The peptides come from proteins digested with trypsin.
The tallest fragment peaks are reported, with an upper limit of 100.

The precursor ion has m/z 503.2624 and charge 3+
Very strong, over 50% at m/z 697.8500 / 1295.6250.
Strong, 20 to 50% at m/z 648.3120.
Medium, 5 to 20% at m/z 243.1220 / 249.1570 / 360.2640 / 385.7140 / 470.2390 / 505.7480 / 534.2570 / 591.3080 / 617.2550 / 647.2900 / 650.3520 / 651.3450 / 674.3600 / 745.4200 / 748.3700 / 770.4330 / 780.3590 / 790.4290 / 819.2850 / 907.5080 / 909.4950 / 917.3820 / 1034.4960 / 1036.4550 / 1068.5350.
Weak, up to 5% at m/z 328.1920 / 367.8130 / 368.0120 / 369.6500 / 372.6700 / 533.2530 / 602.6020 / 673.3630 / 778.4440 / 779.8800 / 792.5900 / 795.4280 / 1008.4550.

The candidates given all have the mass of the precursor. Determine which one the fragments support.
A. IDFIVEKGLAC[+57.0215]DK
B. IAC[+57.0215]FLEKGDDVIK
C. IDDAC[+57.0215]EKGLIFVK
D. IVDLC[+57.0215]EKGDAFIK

Answer: D
Totals of matched b and y ions: 1 for A, 2 for B, 1 for C and 7 for D.

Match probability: 0.99
Identified fragments:
1295.6250 y11
697.8500 y12^2+
648.3120 y11^2+
650.3520 y6
534.2570 y9^2+
778.4440 y7
328.1920 b3